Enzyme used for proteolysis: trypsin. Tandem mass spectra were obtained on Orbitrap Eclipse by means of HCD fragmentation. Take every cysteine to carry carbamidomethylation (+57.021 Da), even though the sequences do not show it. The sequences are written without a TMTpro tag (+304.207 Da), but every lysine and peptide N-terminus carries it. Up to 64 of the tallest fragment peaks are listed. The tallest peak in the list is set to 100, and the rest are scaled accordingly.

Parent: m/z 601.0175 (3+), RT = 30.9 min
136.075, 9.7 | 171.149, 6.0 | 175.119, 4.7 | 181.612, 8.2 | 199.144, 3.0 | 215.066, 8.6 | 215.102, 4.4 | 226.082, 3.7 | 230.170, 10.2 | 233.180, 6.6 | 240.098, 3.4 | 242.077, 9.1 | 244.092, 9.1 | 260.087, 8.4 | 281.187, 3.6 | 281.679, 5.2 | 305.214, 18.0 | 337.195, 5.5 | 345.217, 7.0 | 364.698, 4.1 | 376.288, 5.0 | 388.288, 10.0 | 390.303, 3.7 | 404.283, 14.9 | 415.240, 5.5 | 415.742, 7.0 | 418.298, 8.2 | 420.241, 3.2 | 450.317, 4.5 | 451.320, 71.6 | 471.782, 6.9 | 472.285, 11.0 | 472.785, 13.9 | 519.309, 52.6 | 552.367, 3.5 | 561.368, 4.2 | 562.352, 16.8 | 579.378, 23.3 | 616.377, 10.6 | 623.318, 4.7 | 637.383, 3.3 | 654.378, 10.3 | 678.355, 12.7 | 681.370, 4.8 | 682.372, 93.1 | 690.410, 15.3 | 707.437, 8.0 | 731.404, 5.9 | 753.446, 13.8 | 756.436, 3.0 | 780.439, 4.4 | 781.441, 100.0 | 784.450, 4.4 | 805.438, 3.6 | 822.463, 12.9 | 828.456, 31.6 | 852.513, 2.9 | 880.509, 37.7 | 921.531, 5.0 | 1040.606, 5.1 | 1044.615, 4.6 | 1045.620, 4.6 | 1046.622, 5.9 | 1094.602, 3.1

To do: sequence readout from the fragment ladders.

With a charge of 3+, the precursor at m/z 601.0175 amounts to 1800.031 Da as a neutral molecule.

y series, C-terminal end first, starting from the mass of water plus a proton (19.018):
y1 451.320: +432.302 = K(+304.21)
y2 579.378: +128.058 = Q
y3 707.437: +128.059 = Q
y4 822.463: +115.026 = D
y5 921.531: +99.068 = V
What remains between the final y ion and the whole peptide (MH+)? 879.51 = a stretch that the mass alone does not identify

In the b series, reading runs from the N-terminus and begins at a proton (1.007):
b1 404.283: +403.276 = V with the terminal +304.21
b2 519.309: +115.026 = D
b3 682.372: +163.063 = Y
b4 781.441: +99.069 = V
b5 880.509: +99.068 = V
b7 1094.602: +214.093 = possibly D + V (order not shown)
Step from the final b ion to the whole peptide (MH+ - H2O): 688.43 = a stretch that the mass alone does not identify

The peptide in the match is VDYVVVDQQK, at 1800.028 Da by calculation.

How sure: confident, 99%
Peak assignments: 136.075 [Imm-Y], 171.149 [internal VV-CO], 199.144 [internal VV], 215.102 [internal VD], 244.092 [internal DQ], 281.679 [y2-NH3 2+], 305.214 [cleaved tag], 376.288 [a1], 404.283 [b1], 451.320 [y1], 519.309 [b2], 561.368 [y2-H2O], 562.352 [y2-NH3], 579.378 [y2], 654.378 [a3], 682.372 [b3], 690.410 [y3-NH3], 707.437 [y3], 753.446 [a4], 781.441 [b4], 805.438 [y4-NH3], 822.463 [y4], 852.513 [a5], 880.509 [b5], 921.531 [y5], 1094.602 [b7]